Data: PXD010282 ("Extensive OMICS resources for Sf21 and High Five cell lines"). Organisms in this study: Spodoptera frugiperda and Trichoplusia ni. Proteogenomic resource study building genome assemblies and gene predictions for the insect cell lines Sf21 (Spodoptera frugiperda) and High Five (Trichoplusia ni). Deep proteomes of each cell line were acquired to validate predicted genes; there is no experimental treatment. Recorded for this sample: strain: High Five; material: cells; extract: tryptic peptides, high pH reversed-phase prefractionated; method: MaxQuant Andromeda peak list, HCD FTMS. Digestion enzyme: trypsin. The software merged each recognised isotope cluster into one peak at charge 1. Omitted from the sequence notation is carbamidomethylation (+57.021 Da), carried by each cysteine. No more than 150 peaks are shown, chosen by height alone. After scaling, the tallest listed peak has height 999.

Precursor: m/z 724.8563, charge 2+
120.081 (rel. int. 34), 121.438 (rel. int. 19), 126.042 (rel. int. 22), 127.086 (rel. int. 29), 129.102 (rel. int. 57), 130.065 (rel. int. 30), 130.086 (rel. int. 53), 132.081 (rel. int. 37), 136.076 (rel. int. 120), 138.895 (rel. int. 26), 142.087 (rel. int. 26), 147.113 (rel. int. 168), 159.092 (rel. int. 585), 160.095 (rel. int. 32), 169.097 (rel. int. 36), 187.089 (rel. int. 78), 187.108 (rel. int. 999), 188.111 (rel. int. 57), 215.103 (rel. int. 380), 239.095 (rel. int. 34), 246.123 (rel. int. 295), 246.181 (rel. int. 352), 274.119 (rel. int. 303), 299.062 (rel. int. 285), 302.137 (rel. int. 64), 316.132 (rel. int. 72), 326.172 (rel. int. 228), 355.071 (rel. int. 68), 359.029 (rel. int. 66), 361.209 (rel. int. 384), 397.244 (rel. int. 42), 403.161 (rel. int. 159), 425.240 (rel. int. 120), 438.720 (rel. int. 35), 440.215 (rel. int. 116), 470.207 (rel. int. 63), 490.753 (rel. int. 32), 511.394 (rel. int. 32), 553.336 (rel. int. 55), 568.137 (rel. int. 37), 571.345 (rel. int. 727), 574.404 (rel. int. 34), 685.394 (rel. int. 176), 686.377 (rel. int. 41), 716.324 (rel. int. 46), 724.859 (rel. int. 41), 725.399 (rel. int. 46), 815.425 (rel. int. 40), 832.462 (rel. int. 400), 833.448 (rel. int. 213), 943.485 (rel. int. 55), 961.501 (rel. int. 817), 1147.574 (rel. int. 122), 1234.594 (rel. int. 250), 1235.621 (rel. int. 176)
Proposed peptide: DVSWEFNPLN[Deamidated]VK
Estimated probability: 0.99
Next best: none
Formula: C67H97N15O21; Intensity explained: 81%; Cleavages seen: 9 of 11; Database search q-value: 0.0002; Precursor neutral mass: 1447.698 Da; Order not fixed by the main ion series: D1-V2, P8-L9
Fragment ions: 147.113 y(1), 246.181 y(2), 361.209 y(3), 571.345 y(5), 685.394 y(6), 832.462 y(7), 961.501 y(8), 1147.574 y(9), 1234.594 y(10), 215.103 b(2), 302.137 b(3), 129.102 y(1)-H2O, 130.086 y(1)-NH3, 815.425 y(7)-NH3, 943.485 y(8)-H2O, 470.207 b(4)-H2O, 187.108 a(2), 724.859 parent++, 246.123 SW-CO internal, 274.119 SW internal, 316.132 WE internal, 326.172 PLN[Deamidated] internal, 403.161 SWE internal, 425.240 PLN[Deamidated]V internal, 440.215 NPLN[Deamidated] internal, 120.081 imm. F, 159.092 imm. W, 160.095 imm. W 13C, 188.111 a(2) 13C